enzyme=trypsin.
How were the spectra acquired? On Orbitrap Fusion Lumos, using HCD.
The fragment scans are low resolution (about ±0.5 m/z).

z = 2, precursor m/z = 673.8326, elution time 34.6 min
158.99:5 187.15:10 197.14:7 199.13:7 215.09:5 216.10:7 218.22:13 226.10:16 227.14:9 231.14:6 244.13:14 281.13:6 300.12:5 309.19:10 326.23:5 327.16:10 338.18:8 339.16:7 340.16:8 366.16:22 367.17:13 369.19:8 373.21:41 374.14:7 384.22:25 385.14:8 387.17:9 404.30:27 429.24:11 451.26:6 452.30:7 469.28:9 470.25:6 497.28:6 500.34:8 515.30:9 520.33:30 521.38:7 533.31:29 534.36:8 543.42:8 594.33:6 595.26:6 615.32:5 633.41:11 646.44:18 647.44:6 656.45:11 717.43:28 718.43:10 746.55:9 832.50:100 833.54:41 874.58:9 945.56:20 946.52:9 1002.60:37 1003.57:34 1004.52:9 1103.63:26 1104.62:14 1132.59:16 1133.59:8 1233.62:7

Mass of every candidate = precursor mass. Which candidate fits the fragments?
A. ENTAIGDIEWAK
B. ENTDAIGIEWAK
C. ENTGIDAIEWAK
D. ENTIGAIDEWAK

Choice C (ENTGIDAIEWAK).

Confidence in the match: 0.99
Fragment ions: 218.22 y2; 404.30 y3; 533.31 y4; 646.44 y5; 717.43 y6; 832.50 y7; 945.56 y8; 1002.60 y9; 1103.63 y10; 244.13 b2; 515.30 b5; 387.17 y3-NH3; 543.42 y10-H2O^2; 226.10 b2-H2O; 327.16 b3-H2O; 384.22 b4-H2O; 497.28 b5-H2O; 216.10 a2; 534.36 y4 M+1; 647.44 y5 M+1; 718.43 y6 M+1; 833.54 y7 M+1; 946.52 y8 M+1; 1104.62 y10 M+1